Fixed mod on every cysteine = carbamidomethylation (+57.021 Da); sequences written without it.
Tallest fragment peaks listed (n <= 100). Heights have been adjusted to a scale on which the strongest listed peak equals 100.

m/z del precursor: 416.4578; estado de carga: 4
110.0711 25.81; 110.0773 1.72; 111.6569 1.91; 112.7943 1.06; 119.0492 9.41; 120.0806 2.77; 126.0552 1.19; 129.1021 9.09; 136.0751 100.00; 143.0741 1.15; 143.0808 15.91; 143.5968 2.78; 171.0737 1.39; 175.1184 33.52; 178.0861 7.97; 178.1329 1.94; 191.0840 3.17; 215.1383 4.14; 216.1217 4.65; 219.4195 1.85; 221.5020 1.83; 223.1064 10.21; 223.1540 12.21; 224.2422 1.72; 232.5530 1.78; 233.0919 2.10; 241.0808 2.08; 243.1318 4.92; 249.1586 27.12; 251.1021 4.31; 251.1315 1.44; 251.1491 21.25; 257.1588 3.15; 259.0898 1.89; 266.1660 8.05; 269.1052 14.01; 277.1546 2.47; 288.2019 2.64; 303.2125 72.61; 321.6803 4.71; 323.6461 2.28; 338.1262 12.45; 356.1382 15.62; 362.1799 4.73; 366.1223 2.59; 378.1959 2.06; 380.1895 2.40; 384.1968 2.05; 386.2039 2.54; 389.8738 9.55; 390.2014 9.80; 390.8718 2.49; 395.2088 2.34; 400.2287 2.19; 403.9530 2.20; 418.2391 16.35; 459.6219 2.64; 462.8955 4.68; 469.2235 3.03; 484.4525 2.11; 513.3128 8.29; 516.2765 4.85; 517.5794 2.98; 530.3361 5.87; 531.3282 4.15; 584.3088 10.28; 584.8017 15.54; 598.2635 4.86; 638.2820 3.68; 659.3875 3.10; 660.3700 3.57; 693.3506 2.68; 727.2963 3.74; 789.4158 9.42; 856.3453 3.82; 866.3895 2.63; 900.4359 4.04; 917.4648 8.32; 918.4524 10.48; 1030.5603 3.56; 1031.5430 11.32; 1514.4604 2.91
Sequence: LYSMHLEEEIN(deam)KR
Probability: 0.99
Modifications: deamidation on N11; Monoisotopic mass: 1661.8083 Da; Backbone bonds with an ion: 10 of 12; Protein: Peptide chain release factor 1-like, mitochondrial (MTRF1L, Q9UGC7); Taxon: Homo sapiens; Precursor neutral mass: 1661.802 Da; Order not fixed by the main ion series: L1-Y2, S3-M4
Annotation: 136.0751 imm(Y); 303.2125 y2; 175.1184 y1; 249.1586 a2; 110.0711 imm(H); 251.1491 HL internal; 418.2391 y3; 356.1382 SMH internal; 584.8017 y9^2; 269.1052 MH internal; 338.1262 SMH-18 internal; 223.1540 HL-28 internal; 1031.5430 y8; 918.4524 y7; 223.1064 YS-28 internal; 390.2014 y9^3; 789.4158 y6; 513.3128 y4-18; 266.1660 y4^2; 243.1318 LE internal; 516.2765 y8^2; 321.6803 y5-18^2; 462.8955 y11^3; 251.1021 YS internal; 531.3282 y4; 215.1383 LE-28 internal; 900.4359 y7-18; 660.3700 y5; 469.2235 SMHL internal; 143.5968 y2-17^2; 386.2039 y6-18^2; 277.1546 b2; 395.2088 y6^2; 400.2287 y3-18; 233.0919 YS-18 internal

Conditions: Sample organism: Homo sapiens. Protein cleavage by trypsin. The method of fragmentation was HCD.